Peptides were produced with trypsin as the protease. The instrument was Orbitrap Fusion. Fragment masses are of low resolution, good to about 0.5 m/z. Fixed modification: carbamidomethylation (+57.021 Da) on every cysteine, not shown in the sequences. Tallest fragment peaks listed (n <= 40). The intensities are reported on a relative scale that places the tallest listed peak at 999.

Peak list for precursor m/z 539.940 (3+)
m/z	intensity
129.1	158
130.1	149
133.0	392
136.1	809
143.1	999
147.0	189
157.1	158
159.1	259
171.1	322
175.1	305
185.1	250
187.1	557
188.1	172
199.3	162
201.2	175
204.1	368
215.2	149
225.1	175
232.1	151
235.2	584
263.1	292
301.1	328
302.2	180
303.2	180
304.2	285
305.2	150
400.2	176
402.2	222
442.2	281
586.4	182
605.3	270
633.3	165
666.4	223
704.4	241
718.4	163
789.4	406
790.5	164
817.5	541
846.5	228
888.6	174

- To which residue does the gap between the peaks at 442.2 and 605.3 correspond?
  For a gap of 163.1, the match is tyrosine (Y), with residue mass 163.1.

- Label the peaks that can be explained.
  147.0 → y1 +K
305.2 → y3 +SA
442.2 → y4 +H
605.3 → y5 +Y
718.4 → y6 +L
789.4 → y7 +A
888.6 → y8 +V
171.1 → b2 +GL
402.2 → b4 +CA
129.1 → y1-H2O
201.2 → y2-NH3
143.1 → a2
303.2 → y5 2+ or a3
136.1 → immonium Y
790.5 → y7 13C

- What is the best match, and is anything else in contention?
  GLCAGGDVVALYHSAK
ID confidence: near certain, 99%

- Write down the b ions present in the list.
  b2 and b4.

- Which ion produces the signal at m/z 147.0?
  The peak at m/z 147.0 is y1: the last residue (K), charge 1+.